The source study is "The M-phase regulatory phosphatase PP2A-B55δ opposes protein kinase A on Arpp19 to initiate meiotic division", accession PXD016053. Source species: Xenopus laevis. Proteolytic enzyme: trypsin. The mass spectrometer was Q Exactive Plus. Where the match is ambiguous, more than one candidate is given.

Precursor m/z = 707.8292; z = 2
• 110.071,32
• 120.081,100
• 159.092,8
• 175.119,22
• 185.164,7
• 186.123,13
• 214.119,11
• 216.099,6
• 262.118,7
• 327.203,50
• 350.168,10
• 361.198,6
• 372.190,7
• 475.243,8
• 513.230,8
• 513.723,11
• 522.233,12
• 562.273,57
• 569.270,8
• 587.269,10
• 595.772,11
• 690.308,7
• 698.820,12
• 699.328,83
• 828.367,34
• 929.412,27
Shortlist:
1. [Gln->pyro-Glu]-QLFNTEHSNWR, probability 99%
PTMs: cyclisation to pyroglutamate on the N-terminus; Mass error: +0.9 ppm; Intensity explained: 83%; Backbone bonds with an ion: 9 of 10; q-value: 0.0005; Precursor neutral mass: 1413.644 Da; Order not fixed by the main ion series: Q1-L2
Peaks accounted for: 120.081 = immonium F, 699.328 = y5, 562.273 = y4, 828.367 = y6, 110.071 = immonium H, 929.412 = y7, 175.119 = y1, 522.233 = y8++, 698.820 = precursor-H2O++, 513.723 = y8-NH3++, 595.772 = y9++, 350.168 = y5++, 475.243 = y3, 513.230 = y8-H2O++, 159.092 = immonium W, 569.270 = b5-H2O, 372.190 = b3, 262.118 = FN internal, 361.198 = y2, 216.099 = NT internal